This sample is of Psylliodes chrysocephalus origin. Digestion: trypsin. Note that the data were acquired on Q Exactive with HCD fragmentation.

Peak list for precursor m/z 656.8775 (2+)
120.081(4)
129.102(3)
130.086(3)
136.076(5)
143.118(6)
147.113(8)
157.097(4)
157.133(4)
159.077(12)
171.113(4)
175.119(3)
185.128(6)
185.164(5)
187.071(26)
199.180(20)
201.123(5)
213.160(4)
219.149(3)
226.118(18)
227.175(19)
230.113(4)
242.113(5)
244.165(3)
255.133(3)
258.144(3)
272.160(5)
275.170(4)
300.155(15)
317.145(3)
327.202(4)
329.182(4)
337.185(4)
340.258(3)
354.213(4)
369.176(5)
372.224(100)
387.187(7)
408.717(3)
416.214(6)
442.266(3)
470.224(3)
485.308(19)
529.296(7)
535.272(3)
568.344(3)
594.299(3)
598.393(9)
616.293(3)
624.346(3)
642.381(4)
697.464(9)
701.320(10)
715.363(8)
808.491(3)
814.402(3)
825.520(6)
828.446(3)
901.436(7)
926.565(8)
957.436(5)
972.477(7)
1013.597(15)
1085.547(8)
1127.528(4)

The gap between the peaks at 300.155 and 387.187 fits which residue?
A gap of 87.032 fits serine (S), residue mass 87.032.

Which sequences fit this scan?
DALSTQVIIPQK (99%)

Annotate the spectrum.
y3 372.224
b2 187.071
internal II-CO 199.180
internal II 227.175
y4 485.308
internal PQ 226.118
b3 300.155
y9 1013.597
a2 159.077
y6 697.464
y5 598.393
b7 715.363
y8 926.565
y1 147.113
b4 387.187
y7 825.520
internal AL 185.128
internal STQV 416.214
a3 272.160
internal LS 201.123
internal VI-CO 185.164
b4-H2O 369.176
internal TQV 329.182
internal VI 213.160
internal TQ 230.113
y3-H2O 354.213
internal AL-CO 157.133
y2 275.170
internal STQ 317.145
y1-H2O 129.102
b8 828.446
y2-NH3 258.144
b5-H2O 470.224
b6 616.293
y7-NH3 808.491
internal TQVI 442.266
y1-NH3 130.086

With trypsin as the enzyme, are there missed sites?
Zero.

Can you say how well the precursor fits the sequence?
theoretical_mz=656.8772; error=+0.5 ppm.